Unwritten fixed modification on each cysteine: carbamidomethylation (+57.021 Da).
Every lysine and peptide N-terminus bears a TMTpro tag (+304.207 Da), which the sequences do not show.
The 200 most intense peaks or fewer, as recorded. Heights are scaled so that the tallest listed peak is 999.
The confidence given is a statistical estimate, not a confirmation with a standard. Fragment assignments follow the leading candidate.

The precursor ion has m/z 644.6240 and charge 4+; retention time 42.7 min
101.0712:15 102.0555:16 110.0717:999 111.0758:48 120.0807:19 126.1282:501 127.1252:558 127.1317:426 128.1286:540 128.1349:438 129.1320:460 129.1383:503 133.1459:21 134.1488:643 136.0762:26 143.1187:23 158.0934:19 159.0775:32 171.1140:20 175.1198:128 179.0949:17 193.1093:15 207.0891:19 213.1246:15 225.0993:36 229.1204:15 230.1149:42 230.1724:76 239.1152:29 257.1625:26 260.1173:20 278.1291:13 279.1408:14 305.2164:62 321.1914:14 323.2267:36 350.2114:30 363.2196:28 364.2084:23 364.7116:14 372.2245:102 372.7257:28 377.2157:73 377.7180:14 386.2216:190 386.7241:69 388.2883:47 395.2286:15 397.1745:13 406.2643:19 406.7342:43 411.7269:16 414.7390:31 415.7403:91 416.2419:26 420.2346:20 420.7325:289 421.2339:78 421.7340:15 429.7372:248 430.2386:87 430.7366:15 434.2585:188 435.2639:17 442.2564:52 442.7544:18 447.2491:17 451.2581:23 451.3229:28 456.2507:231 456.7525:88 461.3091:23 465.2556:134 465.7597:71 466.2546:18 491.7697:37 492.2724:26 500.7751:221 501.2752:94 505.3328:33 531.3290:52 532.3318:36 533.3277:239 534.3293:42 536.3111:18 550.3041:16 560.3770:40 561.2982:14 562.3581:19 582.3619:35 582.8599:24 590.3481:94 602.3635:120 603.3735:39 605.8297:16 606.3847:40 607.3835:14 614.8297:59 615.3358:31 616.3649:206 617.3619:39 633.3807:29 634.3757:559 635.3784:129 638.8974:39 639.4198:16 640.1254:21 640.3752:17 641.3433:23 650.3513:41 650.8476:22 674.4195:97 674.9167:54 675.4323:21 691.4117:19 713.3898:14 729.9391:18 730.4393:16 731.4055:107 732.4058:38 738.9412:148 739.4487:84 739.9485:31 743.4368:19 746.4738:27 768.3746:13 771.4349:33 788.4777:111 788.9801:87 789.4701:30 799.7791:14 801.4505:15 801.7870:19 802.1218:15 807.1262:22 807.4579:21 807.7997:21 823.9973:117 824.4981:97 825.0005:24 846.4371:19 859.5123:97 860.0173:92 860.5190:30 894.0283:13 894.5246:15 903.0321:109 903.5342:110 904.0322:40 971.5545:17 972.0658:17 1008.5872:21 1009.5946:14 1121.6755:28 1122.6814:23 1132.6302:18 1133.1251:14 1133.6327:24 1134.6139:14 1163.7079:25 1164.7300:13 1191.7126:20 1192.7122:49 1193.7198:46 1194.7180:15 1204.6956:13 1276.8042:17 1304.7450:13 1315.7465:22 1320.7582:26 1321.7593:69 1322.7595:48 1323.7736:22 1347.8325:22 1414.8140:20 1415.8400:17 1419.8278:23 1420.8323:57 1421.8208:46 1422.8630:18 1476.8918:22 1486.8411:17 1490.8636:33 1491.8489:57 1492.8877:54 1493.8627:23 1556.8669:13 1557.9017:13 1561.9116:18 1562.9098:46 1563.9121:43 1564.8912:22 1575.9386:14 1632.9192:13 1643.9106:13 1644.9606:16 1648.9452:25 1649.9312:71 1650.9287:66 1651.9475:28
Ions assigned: y1 = 175.1198; y5 = 531.3290; y6 = 602.3635; y7 = 731.4055; y8 = 1163.7079; y8++ = 582.3619; y9 = 1276.8042; y9++ = 638.8974; y10 = 1347.8325; y10++ = 674.4195; y11++ = 738.9412; y12 = 1575.9386; y12++ = 788.4777; y13++ = 823.9973; y14++ = 859.5123; y15++ = 903.0321; y16++ = 971.5545; y18++++ = 536.3111; b1 = 434.2585; b2 = 533.3277; b3 = 634.3757; b4 = 771.4349; b4++ = 386.2216; b5++ = 429.7372; b6++ = 465.2556; b7++ = 500.7751; b8++ = 550.3041; b9++ = 614.8297; b10++ = 650.3513; y1-NH3 = 158.0934; y2-NH3 = 257.1625; y7-H2O = 713.3898; y11-H2O++ = 729.9391; y15-H2O++ = 894.0283; b3-H2O = 616.3649; b4-H2O++ = 377.2157; b5-H2O++ = 420.7325; b6-H2O++ = 456.2507; b7-H2O++ = 491.7697; b9-H2O++ = 605.8297; b10-H2O++ = 641.3433; a1 = 406.2643; a2 = 505.3328; a3 = 606.3847; a4 = 743.4368; prec-H2O++++ = 640.1254; prec-NH3++++ = 640.3752; int. AV-CO = 143.1187; int. SA = 159.0775; int. AV = 171.1140; int. HS-H2O = 207.0891; int. HS = 225.0993; int. VE = 229.1204; int. SAA = 230.1149; int. TH = 239.1152; int. KE = 562.3581; int. EALK = 746.4738; imm(E) = 102.0555; imm(H) = 110.0717; whole tag = 305.2164; tag reporter = 126.1282; tag reporter = 127.1252; tag reporter = 127.1317; tag reporter = 128.1286; tag reporter = 128.1349; tag reporter = 129.1320; tag reporter = 129.1383; tag reporter = 133.1459; tag reporter = 134.1488; imm(H) 13C = 111.0758; b4-H2O++ 13C = 377.7180; b4++ 13C = 386.7241; b5-H2O++ 13C = 421.2339; b5-H2O++ 13C2 = 421.7340; b5++ 13C = 430.2386; b5++ 13C2 = 430.7366; b1 13C = 435.2639; b6-H2O++ 13C = 456.7525; b6++ 13C = 465.7597; b7-H2O++ 13C = 492.2724; b7++ 13C = 501.2752; y5 13C = 532.3318; b2 13C = 534.3293; y8++ 13C = 582.8599; a3 13C = 607.3835; b9++ 13C = 615.3358; b3 13C = 635.3784; b10++ 13C = 650.8476; y10++ 13C = 674.9167; y11-H2O++ 13C = 730.4393; y7 13C = 732.4058; y11++ 13C = 739.4487; y11++ 13C2 = 739.9485; y12++ 13C = 788.9801; y13++ 13C = 824.4981; y13++ 13C2 = 825.0005; y14++ 13C = 860.0173; y14++ 13C2 = 860.5190; y15-H2O++ 13C = 894.5246; y15++ 13C = 903.5342; y15++ 13C2 = 904.0322
Sequence: EVTHSAAVEALKEAGSIVR
Confidence: 99%
Modifications: only the fixed ones; Chemical formula: C100[13C]14H193N27[15N]4O35; Bond coverage: 15 of 18; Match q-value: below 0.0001; Observed mass: 2574.467 Da

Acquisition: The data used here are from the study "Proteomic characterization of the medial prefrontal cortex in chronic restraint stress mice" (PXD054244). The sample comes from Mus musculus. The sample: material: medial prefrontal cortex. The digest was prepared with trypsin. Acquisition instrument: Orbitrap Fusion Lumos.